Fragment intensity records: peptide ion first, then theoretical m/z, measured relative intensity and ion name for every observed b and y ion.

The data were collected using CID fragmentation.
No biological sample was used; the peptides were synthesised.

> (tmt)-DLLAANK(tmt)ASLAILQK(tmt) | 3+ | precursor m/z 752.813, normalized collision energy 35
345.197	22	b1
376.276	41	y1
458.281	22	b2
504.334	34	y2
571.365	25	b3
592.874	37	b7^2
617.418	56	y3
628.392	36	b8^2
642.402	15	b4
671.908	63	b9^2
713.440	19	b5
715.479	19	y9^2
728.450	64	b10^2
730.502	47	y4
763.969	100	b11^2
772.500	14	y10^2
801.540	32	y5
808.019	8	y11^2
820.511	78	b12^2
827.482	5	b6
843.538	39	y12^2
877.053	51	b13^2
900.080	32	y13^2
914.624	14	y6
941.082	32	b14^2
956.622	15	y14^2
1001.656	22	y7
1072.693	20	y8
1255.777	2	b8
1455.894	2	b10
1640.015	3	b12
1753.099	3	b13

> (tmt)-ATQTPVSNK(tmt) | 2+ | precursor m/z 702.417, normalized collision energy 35
301.207	18	b1
376.276	53	y1
387.240	4	y5^2
402.255	17	b2
437.763	5	y6^2
490.319	43	y2
530.314	47	b3
552.317	5	y8^2
577.351	40	y3
631.361	74	b4
676.419	23	y4
728.414	2	b5
773.472	100	y5
827.482	22	b6
874.520	30	y6
914.514	10	b7
1002.578	13	y7
1028.557	11	b8
1103.626	17	y8

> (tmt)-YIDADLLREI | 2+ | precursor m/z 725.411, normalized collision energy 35
393.234	13	b1
417.246	2	y3
506.318	8	b2
530.330	12	y4
595.343	18	b8^2
621.345	88	b3
643.414	100	y5
659.864	16	b9^2
692.382	5	b4
758.441	3	y6
807.409	99	b5
829.478	74	y7
920.493	18	b6
944.505	11	y8
1033.577	10	b7
1057.589	13	y9

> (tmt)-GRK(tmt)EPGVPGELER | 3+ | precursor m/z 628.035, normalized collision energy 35
287.192	1	b1
304.162	1	y2
350.685	2	y6^2
400.779	19	b3^2
417.246	24	y3
443.293	8	b2
465.300	100	b4^2
542.337	17	b6^2
546.288	2	y4
591.872	35	b7^2
603.310	5	y5
640.398	6	b8^2
668.909	7	b9^2
700.362	25	y6
720.406	6	y11^2
733.430	47	b10^2
789.972	22	b11^2
798.457	2	y12^2
799.431	3	y7
800.551	1	b3
854.493	79	b12^2
856.452	9	y8
929.593	4	b4
953.505	54	y9
1026.646	1	b5
1082.548	2	y10
1083.667	1	b6
1182.736	3	b7

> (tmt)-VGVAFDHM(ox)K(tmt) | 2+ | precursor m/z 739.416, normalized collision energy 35
329.239	10	b1
376.276	12	y1
386.260	6	b2
485.328	16	b3
523.311	5	y2
546.789	1	y7^2
556.366	12	b4
575.300	3	y8^2
660.370	66	y3
703.434	9	b5
775.397	4	y4
818.461	100	b6
922.465	8	y5
955.520	10	b7
993.503	11	y6
1092.571	2	y7
1102.555	5	b8
1149.592	11	y8

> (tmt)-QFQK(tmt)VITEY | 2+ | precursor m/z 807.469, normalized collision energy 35
358.229	13	b1
412.171	1	y3
495.810	43	b4^2
505.297	6	b2
545.345	100	b5^2
601.887	79	b6^2
633.356	10	b3
652.411	58	b7^2
716.932	99	b8^2
981.582	8	y6
990.614	6	b4
1089.682	7	b5
1109.640	7	y7
1202.766	7	b6
1256.709	15	y8

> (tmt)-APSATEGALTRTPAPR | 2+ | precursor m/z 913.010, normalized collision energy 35
272.172	3	y2
301.207	28	b1
440.262	26	y4
485.292	5	b3
520.304	10	y10^2
541.309	20	y5
556.329	10	b4
584.825	2	y11^2
635.349	2	y12^2
642.859	8	b11^2
657.377	15	b5
670.868	5	y13^2
693.383	7	b12^2
697.410	5	y6
714.384	3	y14^2
741.909	8	b13^2
762.910	62	y15^2
777.428	20	b14^2
786.419	100	b6
798.458	10	y7
825.954	36	b15^2
843.441	8	b7
914.478	7	b8
982.579	5	y9
1027.562	11	b9
1039.601	89	y10
1128.610	5	b10
1168.643	3	y11
1269.691	5	y12
1284.711	20	b11
1340.728	3	y13
1385.759	18	b12
1427.760	2	y14
1482.811	5	b13
1524.813	23	y15
1553.849	16	b14
1650.901	11	b15

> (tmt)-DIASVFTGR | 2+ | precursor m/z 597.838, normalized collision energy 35
175.119	9	y1
232.140	4	y2
333.188	6	y3
345.197	100	b1
425.743	1	y8^2
458.281	43	b2
480.257	18	y4
529.318	44	b3
579.325	43	y5
616.350	38	b4
666.357	32	y6
715.419	70	b5
737.394	83	y7
850.478	84	y8
862.487	58	b6
963.535	25	b7
1020.556	40	b8

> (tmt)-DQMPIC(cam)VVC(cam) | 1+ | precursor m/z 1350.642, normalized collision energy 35
473.256	17	b2
604.296	42	b3
701.349	9	b4
747.353	7	y6
814.433	27	b5
878.393	2	y7
974.464	48	b6
1006.452	2	y8
1073.532	72	b7
1172.600	100	b8

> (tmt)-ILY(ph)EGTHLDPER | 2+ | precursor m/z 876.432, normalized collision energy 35
343.254	5	b1
383.696	4	y6^2
401.214	62	y3
456.338	4	b2
516.241	4	y4
629.325	4	y5
676.328	2	b9^2
699.368	4	b3
705.308	1	y11^2
766.384	4	y6
789.376	2	b11^2
828.411	100	b4
867.432	70	y7
885.432	1	b5
924.453	9	y8
986.480	2	b6
1053.496	3	y9
1123.539	4	b7
1236.623	7	b8
1296.526	3	y10
1351.650	75	b9
1409.610	7	y11
1577.745	3	b11

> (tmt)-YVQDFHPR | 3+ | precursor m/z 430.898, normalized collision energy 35
175.119	41	y1
205.119	10	y3^2
272.172	78	y2
278.653	81	y4^2
336.167	9	y5^2
393.234	36	b1
400.196	26	y6^2
409.231	100	y3
449.730	3	y7^2
492.302	28	b2
510.261	33	b6^2
556.299	15	y4
558.787	32	b7^2
620.361	5	b3
671.326	17	y5
735.387	58	b4
882.456	15	b5

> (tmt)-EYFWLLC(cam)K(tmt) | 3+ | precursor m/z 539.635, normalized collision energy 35
268.657	3	y2^2
325.199	15	y3^2
359.213	3	b1
376.276	62	y1
474.781	9	y5^2
522.276	100	b2
536.306	44	y2
649.390	63	y3
669.345	5	b3
762.474	6	y4
855.424	6	b4
948.554	4	y5
968.508	14	b5
1081.592	1	b6

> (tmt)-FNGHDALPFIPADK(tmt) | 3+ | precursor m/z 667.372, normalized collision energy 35
246.155	1	y2^2
330.200	13	y4^2
376.276	6	y1
386.742	3	y5^2
400.698	9	b5^2
436.217	44	b6^2
491.303	4	y2
492.759	52	b7^2
508.803	26	y7^2
541.285	13	b8^2
562.340	4	y3
565.345	3	y8^2
600.863	18	y9^2
614.819	48	b9^2
659.393	100	y4
671.361	1	b10^2
685.362	1	b4
755.417	2	y12^2
772.477	6	y5
800.389	1	b5
812.920	3	b13^2
871.426	4	b6
919.545	3	y6
984.510	50	b7
1016.598	24	y7
1341.715	4	b10

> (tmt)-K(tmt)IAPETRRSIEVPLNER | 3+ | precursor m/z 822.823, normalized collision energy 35
386.278	3	b3^2
499.326	2	b5^2
549.850	1	b6^2
587.428	9	b1
606.838	18	y10^2
628.341	13	y5
684.889	7	y11^2
700.512	8	b2
705.951	16	b8^2
727.410	32	y6
735.413	43	y12^2
749.467	3	b9^2
771.549	21	b3
799.934	4	y13^2
806.009	8	b10^2
848.460	4	y14^2
856.452	5	y7
868.602	1	b4
870.530	28	b11^2
883.979	1	y15^2
920.064	5	b12^2
940.521	5	y16^2
969.536	12	y8
997.645	38	b5
1025.133	2	b14^2
1056.568	16	y9
1082.154	24	b15^2
1098.692	3	b6
1146.676	100	b16^2
1212.670	5	y10
1254.793	6	b7
1469.818	2	y12